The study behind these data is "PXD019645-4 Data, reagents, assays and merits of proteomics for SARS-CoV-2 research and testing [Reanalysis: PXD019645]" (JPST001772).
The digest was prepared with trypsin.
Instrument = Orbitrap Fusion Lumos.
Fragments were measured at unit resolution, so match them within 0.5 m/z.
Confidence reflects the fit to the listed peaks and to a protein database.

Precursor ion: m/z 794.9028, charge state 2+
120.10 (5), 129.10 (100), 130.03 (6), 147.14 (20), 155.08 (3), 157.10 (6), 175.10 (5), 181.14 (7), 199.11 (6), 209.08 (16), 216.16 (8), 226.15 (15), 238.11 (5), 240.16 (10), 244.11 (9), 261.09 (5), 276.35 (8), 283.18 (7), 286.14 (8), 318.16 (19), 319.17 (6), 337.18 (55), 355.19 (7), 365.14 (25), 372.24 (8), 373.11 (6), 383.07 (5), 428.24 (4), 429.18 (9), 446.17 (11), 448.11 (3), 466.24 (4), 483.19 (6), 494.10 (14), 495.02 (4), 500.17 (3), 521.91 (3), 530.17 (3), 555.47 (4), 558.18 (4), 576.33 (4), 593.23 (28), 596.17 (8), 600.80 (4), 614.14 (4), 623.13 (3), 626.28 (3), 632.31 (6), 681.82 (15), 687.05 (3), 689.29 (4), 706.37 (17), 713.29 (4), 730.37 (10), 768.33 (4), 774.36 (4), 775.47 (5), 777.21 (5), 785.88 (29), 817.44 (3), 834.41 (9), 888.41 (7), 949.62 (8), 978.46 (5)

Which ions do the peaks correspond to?
imm. F at 120.10, y1-H2O at 129.10, y1 at 147.14, a2 at 199.11, b2-H2O at 209.08, y2-NH3 at 244.11, y2 at 261.09, y3 at 318.16, a4 at 355.19, b4-H2O at 365.14, y4-H2O at 428.24, y4-NH3 at 429.18, y4 at 446.17, b5-H2O at 494.10, b5-H2O+i at 495.02, y5-NH3 at 576.33, y5 at 593.23, y12²⁺ at 681.82, y6-NH3 at 689.29, y6 at 706.37, y13²⁺ at 730.37, precursor-H2O²⁺ at 785.88, y7-NH3 at 817.44, y7 at 834.41, y8 at 949.62, b9-H2O at 978.46

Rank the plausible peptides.
EPGVEQDKIFQGNK
Probability correct: 99%